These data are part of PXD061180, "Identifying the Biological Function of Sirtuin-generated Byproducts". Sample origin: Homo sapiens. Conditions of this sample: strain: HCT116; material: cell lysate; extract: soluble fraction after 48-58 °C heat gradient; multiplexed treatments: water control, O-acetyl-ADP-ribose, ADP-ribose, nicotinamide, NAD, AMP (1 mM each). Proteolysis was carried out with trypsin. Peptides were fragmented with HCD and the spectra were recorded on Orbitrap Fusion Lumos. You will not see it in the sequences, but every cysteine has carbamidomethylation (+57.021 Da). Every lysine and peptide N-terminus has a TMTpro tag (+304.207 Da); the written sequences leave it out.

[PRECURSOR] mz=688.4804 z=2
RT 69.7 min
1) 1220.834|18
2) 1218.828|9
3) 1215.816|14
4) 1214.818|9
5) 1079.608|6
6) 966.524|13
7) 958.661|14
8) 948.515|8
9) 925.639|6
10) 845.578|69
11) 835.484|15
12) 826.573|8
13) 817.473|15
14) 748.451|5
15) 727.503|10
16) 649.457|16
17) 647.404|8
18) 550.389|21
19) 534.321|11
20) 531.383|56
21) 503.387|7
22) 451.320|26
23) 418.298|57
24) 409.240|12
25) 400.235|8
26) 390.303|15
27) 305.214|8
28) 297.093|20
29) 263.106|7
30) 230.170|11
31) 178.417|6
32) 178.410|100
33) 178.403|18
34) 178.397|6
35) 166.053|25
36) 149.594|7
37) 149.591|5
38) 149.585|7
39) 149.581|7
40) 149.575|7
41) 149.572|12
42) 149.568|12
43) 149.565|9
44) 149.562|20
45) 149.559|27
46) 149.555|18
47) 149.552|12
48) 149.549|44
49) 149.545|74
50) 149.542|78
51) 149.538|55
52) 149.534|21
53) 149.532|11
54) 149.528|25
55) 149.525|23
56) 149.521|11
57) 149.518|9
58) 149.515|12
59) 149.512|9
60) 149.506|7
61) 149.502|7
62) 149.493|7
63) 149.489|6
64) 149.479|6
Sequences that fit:
1. IIPVVVK (0.99)
Elemental formula: C54[13C]14H120N10[15N]4O14; Mass error: +0.2 ppm; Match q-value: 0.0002; From protein: N-terminal kinase-like protein (SCYL1, Q96KG9); Position in protein: 350-356; Protein's organism: Homo sapiens; Order taken from the database: P3-V4
Fragment annotation: y5 845.578, b1 418.298, b2 531.383, y1 451.320, y2 550.389, y3 649.457, a1 390.303, y6 958.661, b4 727.503, tag ion 305.214, b5 826.573, a2 503.387, b6 925.639